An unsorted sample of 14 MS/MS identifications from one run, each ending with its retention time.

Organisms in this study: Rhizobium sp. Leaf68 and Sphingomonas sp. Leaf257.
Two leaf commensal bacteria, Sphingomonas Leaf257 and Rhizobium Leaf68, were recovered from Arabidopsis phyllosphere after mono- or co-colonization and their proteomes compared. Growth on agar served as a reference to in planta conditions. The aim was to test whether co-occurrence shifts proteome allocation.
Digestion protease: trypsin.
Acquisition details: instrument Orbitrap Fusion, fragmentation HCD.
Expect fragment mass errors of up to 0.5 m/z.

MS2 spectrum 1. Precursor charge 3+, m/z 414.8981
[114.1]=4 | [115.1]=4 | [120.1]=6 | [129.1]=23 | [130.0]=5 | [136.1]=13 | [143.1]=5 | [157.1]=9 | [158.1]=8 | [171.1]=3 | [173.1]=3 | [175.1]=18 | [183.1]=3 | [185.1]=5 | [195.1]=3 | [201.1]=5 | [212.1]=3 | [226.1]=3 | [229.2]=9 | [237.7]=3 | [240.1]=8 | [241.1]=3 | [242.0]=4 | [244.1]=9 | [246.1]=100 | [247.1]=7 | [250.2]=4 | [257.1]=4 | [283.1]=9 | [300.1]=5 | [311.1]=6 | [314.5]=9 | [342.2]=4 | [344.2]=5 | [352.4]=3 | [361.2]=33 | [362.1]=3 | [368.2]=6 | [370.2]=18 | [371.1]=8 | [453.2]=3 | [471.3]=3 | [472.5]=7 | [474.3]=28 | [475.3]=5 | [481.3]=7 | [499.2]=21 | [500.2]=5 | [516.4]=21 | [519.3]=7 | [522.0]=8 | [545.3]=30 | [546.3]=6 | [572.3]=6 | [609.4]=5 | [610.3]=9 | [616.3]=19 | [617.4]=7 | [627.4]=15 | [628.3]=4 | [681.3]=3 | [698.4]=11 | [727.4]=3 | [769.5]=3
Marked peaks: {"y1": 175.1, "y2": 246.1, "y3": 361.2, "y4": 474.3, "y5": 545.3, "y6": 616.3, "b3": 257.1, "b3++": 129.1, "b4": 370.2, "b6": 627.4, "b6++": 314.5, "b7": 698.4, "b8": 769.5, "y1-H2O": 157.1, "y3-NH3": 344.2, "b3-NH3": 240.1, "b5-H2O": 481.3, "b6-H2O": 609.4, "b6-NH3": 610.3, "a3 or y2-NH3": 229.2, "b5 or b10++": 499.2, "y3 iso1": 362.1, "y4 iso1": 475.3, "y5 iso1": 546.3, "y6 iso1": 617.4, "b6 iso1": 628.3}
Call: KAGLEQAALDAR (confidence 99%)
Retention time: 31.9 min

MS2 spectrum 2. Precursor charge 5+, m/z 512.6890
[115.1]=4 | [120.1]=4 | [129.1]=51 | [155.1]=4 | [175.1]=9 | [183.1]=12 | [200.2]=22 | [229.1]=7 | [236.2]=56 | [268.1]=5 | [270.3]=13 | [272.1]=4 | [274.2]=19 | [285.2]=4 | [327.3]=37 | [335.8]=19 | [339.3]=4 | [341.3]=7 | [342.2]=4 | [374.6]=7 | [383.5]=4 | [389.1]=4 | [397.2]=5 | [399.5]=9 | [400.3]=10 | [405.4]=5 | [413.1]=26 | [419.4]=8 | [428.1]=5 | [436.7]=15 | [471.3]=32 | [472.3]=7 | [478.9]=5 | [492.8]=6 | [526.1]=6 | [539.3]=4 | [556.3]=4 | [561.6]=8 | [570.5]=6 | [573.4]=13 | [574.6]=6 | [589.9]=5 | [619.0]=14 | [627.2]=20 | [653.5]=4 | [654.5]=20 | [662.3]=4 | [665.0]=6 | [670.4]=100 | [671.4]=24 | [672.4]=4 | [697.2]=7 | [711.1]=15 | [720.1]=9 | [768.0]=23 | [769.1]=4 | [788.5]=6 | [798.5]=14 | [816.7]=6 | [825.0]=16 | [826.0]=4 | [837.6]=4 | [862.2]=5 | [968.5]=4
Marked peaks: {"y1": 175.1, "y2": 274.2, "y5": 573.4, "y6": 670.4, "y6++": 335.8, "y7": 798.5, "y10++": 570.5, "y14++": 788.5, "y15++": 862.2, "b2": 200.2, "b4": 471.3, "b4++": 236.2, "b6++": 341.3, "b8": 837.6, "b8++": 419.4, "b9++": 492.8, "b10++": 561.6, "b11++": 619.0, "b11+++": 413.1, "b12++": 654.5, "b14++": 768.0, "b15++": 825.0, "b2-NH3": 183.1, "b3-NH3": 339.3, "y11++ or y17+++": 627.2, "b13++ or y13-H2O++": 711.1, "y13++ or b20+++": 720.1, "imm(F)": 120.1, "b4 iso1": 472.3, "y6 iso1": 671.4}
Call: AKRDPIGVFHDALNNIKPGIEVR (confidence 99%)
Retention time: 77.0 min

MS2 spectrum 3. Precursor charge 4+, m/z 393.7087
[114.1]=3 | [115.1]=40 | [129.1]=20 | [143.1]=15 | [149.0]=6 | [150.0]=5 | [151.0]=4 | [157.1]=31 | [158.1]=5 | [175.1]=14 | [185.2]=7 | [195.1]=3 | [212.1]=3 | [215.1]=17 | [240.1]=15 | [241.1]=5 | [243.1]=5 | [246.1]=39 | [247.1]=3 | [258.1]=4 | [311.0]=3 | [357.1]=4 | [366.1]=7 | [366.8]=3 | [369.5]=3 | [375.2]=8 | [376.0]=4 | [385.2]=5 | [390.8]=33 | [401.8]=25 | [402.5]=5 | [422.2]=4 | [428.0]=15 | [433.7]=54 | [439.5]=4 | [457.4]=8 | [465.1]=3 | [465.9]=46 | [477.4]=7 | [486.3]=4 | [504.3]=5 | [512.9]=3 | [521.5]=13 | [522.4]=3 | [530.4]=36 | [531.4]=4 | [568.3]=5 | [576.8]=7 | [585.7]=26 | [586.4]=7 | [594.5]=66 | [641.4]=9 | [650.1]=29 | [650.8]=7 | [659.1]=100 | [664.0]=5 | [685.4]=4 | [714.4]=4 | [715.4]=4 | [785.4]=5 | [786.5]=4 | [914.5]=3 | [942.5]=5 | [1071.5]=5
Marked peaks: {"y1": 175.1, "y2": 246.1, "y3": 375.2, "y4": 504.3, "y7++": 401.8, "y8++": 465.9, "y9++": 530.4, "y10++": 594.5, "y11++": 659.1, "b2": 143.1, "b4": 385.2, "b12++": 664.0, "y1-H2O": 157.1, "y4-H2O": 486.3, "y6-NH3": 714.4, "y9-H2O++": 521.5, "y11-H2O++": 650.1, "a2": 115.1, "y10-H2O++ or y10-NH3++": 585.7}
Call: AAIEQEKAAREEAR (confidence 99%)
Retention time: 15.4 min

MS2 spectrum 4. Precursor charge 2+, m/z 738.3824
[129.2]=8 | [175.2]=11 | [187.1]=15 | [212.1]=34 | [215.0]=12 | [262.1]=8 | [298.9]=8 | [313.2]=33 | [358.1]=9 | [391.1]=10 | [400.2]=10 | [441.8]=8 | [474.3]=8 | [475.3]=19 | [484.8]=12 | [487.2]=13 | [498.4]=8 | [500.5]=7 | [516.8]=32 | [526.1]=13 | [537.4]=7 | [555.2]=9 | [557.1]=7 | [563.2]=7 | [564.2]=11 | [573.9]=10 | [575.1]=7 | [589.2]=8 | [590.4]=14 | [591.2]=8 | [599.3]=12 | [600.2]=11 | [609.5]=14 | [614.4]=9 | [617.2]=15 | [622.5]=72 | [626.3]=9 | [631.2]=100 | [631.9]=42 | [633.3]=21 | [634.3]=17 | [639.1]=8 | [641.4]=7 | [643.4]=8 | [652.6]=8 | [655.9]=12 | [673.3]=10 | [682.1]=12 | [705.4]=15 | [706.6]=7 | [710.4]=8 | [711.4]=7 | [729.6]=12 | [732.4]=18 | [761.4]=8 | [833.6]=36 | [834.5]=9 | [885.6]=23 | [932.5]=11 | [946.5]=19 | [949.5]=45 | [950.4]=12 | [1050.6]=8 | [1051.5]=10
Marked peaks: {"y4": 400.2, "y5": 487.2, "y7": 705.4, "y9": 949.5, "y9++": 475.3, "y10": 1050.6, "y12++": 631.2, "y13++": 682.1, "b2": 215.0, "y1-H2O": 129.2, "y6-NH3": 617.2, "y9-NH3": 932.5, "y10-H2O++": 516.8, "y12-H2O++": 622.5, "a2": 187.1, "prec-H2O++": 729.6, "y7 iso1": 706.6, "y9 iso1": 950.4}
Call: ITPNTPM[Oxidation]AFSGPVK (confidence 99%)
Retention time: 48.0 min

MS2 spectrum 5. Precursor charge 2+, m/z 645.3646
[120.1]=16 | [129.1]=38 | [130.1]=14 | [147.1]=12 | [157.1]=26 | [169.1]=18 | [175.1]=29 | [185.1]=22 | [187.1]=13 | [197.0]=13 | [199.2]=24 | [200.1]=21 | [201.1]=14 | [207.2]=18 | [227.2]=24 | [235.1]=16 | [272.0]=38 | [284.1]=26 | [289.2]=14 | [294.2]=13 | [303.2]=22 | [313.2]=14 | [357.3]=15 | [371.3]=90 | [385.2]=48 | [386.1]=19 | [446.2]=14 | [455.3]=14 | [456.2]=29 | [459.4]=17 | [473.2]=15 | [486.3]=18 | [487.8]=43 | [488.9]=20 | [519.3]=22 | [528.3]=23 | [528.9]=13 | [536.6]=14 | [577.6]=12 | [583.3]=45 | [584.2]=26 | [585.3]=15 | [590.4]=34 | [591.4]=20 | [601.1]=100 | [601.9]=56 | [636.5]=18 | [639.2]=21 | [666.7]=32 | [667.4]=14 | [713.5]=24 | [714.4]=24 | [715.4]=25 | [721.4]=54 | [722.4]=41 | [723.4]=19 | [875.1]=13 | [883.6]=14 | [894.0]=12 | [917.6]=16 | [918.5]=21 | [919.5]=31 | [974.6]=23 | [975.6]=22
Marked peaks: {"y1": 175.1, "y3": 371.3, "y4": 486.3, "y6": 713.5, "y6++": 357.3, "y8": 883.6, "y10++": 528.3, "b2": 235.1, "b9": 919.5, "y1-H2O": 157.1, "b5-H2O": 446.2, "a2": 207.2, "prec-H2O++": 636.5, "imm(F)": 120.1}
Call: SFTAGIKVDPVR (confidence 99%)
Retention time: 51.3 min

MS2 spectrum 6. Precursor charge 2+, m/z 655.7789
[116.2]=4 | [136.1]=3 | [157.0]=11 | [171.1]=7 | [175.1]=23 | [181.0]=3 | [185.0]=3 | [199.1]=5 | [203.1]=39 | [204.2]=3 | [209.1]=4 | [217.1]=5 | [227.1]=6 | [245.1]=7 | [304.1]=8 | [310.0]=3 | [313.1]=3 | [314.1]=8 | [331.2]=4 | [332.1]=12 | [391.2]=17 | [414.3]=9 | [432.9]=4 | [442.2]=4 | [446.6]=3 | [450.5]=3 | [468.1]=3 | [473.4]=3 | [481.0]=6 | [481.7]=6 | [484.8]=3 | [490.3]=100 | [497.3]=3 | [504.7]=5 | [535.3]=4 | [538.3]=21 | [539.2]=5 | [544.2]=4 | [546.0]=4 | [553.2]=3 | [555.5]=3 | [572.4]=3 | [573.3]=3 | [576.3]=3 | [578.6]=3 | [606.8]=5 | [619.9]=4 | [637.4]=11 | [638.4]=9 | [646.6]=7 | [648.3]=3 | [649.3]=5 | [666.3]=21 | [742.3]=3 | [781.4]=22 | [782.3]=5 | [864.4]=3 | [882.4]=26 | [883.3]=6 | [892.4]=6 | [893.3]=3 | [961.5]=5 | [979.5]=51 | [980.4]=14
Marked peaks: {"y3": 391.2, "y4": 538.3, "y5": 666.3, "y6": 781.4, "y7": 882.4, "y8": 979.5, "y8++": 490.3, "b2": 203.1, "b3": 332.1, "y5-H2O": 648.3, "y5-NH3": 649.3, "y7-H2O": 864.4, "y8-H2O": 961.5, "b2-H2O": 185.0, "b3-H2O": 314.1, "a8": 892.4, "a2 or y1": 175.1, "y2 or a3": 304.1, "y4 iso1": 539.2, "y6 iso1": 782.3, "y7 iso1": 883.3, "y8 iso1": 980.4}
Call: SDEPTDQFSER (confidence 99%)
Retention time: 27.8 min

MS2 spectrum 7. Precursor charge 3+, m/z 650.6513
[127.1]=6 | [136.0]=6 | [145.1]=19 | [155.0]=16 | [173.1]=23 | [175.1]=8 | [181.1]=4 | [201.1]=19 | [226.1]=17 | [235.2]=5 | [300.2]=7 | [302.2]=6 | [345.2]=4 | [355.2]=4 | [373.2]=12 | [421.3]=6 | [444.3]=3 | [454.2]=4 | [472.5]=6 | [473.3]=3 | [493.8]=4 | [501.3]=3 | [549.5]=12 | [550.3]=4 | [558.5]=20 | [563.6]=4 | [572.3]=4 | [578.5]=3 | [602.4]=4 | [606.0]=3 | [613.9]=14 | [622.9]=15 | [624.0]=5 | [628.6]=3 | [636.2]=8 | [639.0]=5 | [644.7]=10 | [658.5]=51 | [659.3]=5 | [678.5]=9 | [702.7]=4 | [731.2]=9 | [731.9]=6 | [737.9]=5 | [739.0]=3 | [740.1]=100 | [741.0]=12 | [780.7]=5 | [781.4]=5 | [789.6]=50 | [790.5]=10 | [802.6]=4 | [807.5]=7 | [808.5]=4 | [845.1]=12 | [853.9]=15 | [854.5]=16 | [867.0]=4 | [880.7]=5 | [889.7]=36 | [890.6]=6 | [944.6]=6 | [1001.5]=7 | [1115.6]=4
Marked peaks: {"y1": 175.1, "y3": 421.3, "y5": 678.5, "y6": 807.5, "y7": 944.6, "y8": 1001.5, "y8++": 501.3, "y9": 1115.6, "y9++": 558.5, "y10++": 622.9, "y11++": 658.5, "y12++": 740.1, "y13++": 789.6, "y14++": 853.9, "y15++": 889.7, "b2": 173.1, "b4": 373.2, "b11++": 572.3, "y10-H2O++": 613.9, "y14-H2O++": 845.1, "b2-H2O": 155.0, "b3-H2O": 226.1, "b4-H2O": 355.2, "b5-H2O": 454.2, "a2": 145.1, "a4": 345.2, "a5": 444.3, "y4 or y9-H2O++": 549.5, "prec-H2O+++": 644.7, "imm(Y)": 136.0, "y6 iso1": 808.5}
Call: ATAEVYAENGHEEKFVR (confidence 99%)
Retention time: 32.0 min

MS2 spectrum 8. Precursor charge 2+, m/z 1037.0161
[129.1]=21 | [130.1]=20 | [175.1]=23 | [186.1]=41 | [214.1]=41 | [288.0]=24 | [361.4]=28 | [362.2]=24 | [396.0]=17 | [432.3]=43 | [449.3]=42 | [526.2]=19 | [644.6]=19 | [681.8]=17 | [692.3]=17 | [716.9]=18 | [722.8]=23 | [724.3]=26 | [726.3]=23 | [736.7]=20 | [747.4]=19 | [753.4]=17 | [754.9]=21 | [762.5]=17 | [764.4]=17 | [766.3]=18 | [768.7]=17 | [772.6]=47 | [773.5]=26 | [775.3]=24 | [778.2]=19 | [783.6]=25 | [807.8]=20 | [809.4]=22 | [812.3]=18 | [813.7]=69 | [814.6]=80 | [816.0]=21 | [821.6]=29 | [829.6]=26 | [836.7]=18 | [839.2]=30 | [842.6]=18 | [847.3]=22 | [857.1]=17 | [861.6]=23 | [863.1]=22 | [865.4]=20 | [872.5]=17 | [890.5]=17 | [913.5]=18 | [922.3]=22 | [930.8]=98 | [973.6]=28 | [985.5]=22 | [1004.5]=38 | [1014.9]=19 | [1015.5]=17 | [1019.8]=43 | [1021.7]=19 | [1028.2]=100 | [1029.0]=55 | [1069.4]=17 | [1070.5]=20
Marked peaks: {"y3": 362.2, "y4": 449.3, "y8": 809.4, "y10": 1069.4, "y16++": 857.1, "y17++": 930.8, "b2": 214.1, "b9": 1004.5, "y1-H2O": 129.1, "a2": 186.1, "prec-H2O++": 1028.2}
Call: NVFTGLESRPYSTATSSQK (confidence 99%)
Retention time: 53.6 min

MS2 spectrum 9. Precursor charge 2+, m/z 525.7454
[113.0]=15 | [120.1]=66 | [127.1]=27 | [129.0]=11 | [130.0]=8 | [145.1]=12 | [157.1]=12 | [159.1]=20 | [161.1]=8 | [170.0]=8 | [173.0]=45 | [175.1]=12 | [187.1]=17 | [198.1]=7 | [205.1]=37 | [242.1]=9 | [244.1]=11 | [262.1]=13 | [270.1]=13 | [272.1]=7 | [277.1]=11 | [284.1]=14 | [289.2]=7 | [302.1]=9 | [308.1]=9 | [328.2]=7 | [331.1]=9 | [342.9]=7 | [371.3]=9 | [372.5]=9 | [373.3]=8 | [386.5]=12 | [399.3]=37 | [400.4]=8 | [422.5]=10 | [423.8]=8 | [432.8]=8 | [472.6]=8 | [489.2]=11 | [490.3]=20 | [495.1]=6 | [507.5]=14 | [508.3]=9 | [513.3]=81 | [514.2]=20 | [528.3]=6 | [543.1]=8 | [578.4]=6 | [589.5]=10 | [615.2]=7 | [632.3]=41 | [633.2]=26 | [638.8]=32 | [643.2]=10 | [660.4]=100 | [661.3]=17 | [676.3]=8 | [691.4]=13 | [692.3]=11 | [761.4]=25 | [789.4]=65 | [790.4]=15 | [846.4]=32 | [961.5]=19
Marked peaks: {"y2": 205.1, "y3": 262.1, "b2": 270.1, "b3": 399.3, "b4": 513.3, "b5": 660.4, "b6": 789.4, "b7": 846.4, "b7++": 423.8, "b8": 961.5, "y2-H2O": 187.1, "y3-H2O": 244.1, "a2": 242.1, "a3": 371.3, "a6": 761.4, "imm(F)": 120.1, "b3 iso1": 400.4, "b4 iso1": 514.2, "b5 iso1": 661.3, "b6 iso1": 790.4}
Call: RIENFEGDA (confidence 99%)
Retention time: 31.4 min

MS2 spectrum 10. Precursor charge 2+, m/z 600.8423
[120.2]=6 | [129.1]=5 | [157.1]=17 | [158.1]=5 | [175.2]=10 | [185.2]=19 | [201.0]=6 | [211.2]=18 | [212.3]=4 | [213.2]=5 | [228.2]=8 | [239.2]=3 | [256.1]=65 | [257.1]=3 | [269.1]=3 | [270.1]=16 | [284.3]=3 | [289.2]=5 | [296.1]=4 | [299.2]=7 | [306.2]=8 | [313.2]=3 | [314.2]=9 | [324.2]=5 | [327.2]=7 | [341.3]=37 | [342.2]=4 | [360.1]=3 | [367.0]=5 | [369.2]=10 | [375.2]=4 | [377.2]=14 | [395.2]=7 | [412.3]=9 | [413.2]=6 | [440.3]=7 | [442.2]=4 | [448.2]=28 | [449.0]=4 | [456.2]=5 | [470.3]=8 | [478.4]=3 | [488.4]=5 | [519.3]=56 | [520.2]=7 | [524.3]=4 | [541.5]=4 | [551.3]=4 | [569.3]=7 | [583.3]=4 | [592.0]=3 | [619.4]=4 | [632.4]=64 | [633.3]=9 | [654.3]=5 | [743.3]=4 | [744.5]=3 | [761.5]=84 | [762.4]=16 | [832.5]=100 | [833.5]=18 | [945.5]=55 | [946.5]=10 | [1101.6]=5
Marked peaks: {"y1": 175.2, "y2": 306.2, "y3": 377.2, "y4": 448.2, "y5": 519.3, "y6": 632.4, "y7": 761.5, "y8": 832.5, "y9": 945.5, "y11": 1101.6, "b2": 157.1, "b3": 256.1, "b4": 369.2, "b5": 440.3, "b6": 569.3, "y2-NH3": 289.2, "y3-NH3": 360.1, "y7-H2O": 743.3, "a2": 129.1, "a3": 228.2, "a4": 341.3, "a5": 412.3, "prec-H2O++": 592.0, "y4 iso1": 449.0, "y5 iso1": 520.2, "y6 iso1": 633.3, "y7 iso1": 762.4, "y8 iso1": 833.5, "y9 iso1": 946.5}
Call: VGVLAEIAAAMR (confidence 99%)
Retention time: 102.6 min

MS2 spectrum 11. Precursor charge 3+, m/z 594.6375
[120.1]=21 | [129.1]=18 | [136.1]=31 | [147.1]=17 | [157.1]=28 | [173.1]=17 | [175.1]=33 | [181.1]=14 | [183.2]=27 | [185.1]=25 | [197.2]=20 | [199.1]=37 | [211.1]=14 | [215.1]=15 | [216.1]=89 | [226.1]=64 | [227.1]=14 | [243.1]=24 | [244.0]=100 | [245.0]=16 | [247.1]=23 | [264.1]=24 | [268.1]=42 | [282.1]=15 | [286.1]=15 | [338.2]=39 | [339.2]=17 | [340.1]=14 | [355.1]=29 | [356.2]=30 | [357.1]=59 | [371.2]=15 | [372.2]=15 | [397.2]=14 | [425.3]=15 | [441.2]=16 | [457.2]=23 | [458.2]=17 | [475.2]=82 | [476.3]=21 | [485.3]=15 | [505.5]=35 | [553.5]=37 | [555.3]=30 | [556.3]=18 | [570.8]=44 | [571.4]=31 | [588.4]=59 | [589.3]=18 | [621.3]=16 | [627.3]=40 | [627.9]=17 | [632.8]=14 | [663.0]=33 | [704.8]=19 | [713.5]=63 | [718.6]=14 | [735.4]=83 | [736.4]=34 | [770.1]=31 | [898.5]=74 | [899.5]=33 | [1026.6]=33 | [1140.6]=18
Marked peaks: {"y1": 175.1, "y2": 338.2, "y3": 475.2, "y4": 588.4, "y5": 735.4, "y6": 898.5, "y7": 1026.6, "y8": 1140.6, "y8++": 570.8, "y9++": 627.3, "y10++": 663.0, "y11++": 713.5, "y12++": 770.1, "b2": 244.0, "b3": 357.1, "y1-H2O": 157.1, "y3-H2O": 457.2, "b2-H2O": 226.1, "b4-NH3": 441.2, "a2": 216.1, "imm(F)": 120.1, "imm(Y)": 136.1, "y3 iso1": 476.3, "y4 iso1": 589.3, "y5 iso1": 736.4, "y6 iso1": 899.5}
Call: NELTAINQYFLHYR (confidence 99%)
Retention time: 89.9 min

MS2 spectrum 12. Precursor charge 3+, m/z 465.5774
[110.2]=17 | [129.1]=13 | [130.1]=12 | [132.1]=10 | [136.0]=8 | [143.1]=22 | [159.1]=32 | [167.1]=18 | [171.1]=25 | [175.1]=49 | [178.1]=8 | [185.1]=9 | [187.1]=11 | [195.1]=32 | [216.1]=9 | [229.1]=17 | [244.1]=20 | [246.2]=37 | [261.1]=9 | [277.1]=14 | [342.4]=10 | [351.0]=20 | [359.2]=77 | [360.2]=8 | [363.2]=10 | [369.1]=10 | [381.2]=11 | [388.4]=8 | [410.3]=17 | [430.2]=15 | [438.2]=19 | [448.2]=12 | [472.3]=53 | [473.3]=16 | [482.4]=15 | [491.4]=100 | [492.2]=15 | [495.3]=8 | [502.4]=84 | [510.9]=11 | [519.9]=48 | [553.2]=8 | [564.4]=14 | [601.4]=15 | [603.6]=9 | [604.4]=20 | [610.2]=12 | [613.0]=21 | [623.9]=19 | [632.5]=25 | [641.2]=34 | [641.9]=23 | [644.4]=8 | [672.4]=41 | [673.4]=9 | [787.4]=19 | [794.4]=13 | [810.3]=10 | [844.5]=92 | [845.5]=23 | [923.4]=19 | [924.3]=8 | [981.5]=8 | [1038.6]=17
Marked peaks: {"y1": 175.1, "y2": 246.2, "y3": 359.2, "y4": 472.3, "y5": 601.4, "y6": 672.4, "y7": 787.4, "y8": 844.5, "y9": 981.5, "y9++": 491.4, "y10": 1038.6, "y10++": 519.9, "y11++": 613.0, "y12++": 641.2, "b2": 171.1, "b8": 794.4, "b9": 923.4, "y2-NH3": 229.1, "y9-H2O++": 482.4, "y12-H2O++": 632.5, "a2": 143.1, "imm(H)": 110.2, "imm(W)": 159.1, "y3 iso1": 360.2, "y4 iso1": 473.3, "y6 iso1": 673.4, "y8 iso1": 845.5, "b9 iso1": 924.3}
Call: LGWGHGDAEIIAR (confidence 99%)
Retention time: 54.6 min

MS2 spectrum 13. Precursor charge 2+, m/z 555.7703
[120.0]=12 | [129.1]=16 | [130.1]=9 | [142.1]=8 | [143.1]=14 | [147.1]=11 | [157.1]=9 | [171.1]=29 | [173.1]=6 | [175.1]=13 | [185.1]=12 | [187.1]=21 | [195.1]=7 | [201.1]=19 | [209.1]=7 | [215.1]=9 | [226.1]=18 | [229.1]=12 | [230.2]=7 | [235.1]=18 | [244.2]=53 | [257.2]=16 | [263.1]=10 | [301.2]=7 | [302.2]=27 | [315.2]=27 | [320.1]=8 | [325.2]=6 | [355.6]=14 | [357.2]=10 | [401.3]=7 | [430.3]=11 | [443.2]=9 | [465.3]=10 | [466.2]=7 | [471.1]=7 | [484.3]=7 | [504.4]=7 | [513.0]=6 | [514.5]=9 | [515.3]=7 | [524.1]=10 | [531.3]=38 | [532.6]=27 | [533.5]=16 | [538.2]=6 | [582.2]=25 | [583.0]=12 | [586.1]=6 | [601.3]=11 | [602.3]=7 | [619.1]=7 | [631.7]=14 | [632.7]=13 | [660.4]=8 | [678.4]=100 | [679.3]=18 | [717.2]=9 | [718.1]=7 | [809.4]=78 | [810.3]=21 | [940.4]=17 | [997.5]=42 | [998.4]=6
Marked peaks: {"y1": 147.1, "y2": 244.2, "y3": 315.2, "y4": 430.3, "y5": 531.3, "y6": 678.4, "y7": 809.4, "y8": 940.4, "y9": 997.5, "b2": 171.1, "b3": 302.2, "y1-H2O": 129.1, "y2-H2O": 226.1, "a2": 143.1, "imm(F)": 120.0, "y6 iso1": 679.3, "y7 iso1": 810.3, "y9 iso1": 998.4}
Call: LGMMFTDAPK (confidence 99%)
Retention time: 63.2 min

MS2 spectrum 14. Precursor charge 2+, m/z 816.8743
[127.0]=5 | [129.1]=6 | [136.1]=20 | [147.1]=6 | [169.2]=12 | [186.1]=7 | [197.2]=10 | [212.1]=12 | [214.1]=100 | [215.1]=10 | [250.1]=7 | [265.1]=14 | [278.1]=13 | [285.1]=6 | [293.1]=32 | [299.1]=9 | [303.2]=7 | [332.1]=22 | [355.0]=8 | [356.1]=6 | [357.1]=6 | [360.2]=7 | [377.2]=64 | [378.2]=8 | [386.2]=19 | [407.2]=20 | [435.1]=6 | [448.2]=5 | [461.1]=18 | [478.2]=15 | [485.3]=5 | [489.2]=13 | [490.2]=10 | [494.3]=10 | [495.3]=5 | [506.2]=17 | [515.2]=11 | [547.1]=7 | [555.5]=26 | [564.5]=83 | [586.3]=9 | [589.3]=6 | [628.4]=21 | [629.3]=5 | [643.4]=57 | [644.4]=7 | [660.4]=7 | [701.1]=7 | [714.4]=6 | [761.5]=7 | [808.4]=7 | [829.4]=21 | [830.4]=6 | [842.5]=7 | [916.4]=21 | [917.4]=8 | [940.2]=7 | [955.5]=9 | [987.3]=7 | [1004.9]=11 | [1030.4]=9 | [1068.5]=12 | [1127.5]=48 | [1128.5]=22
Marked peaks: {"y4": 386.2, "y5": 515.2, "y6": 586.3, "y7": 643.4, "y8": 829.4, "y9": 916.4, "y11": 1127.5, "y11++": 564.5, "b2": 214.1, "b3": 377.2, "b4": 506.2, "y11-H2O++": 555.5, "b2-NH3": 197.2, "b3-NH3": 360.2, "b4-NH3": 489.2, "a2": 186.1, "a4": 478.2, "y10 or b9-NH3": 1030.4, "imm(Y)": 136.1, "b3 iso1": 378.2, "y7 iso1": 644.4, "y8 iso1": 830.4, "y9 iso1": 917.4, "y11 iso1": 1128.5}
Call: VNYEPNSWGAEGGPR (confidence 99%)
Retention time: 46.7 min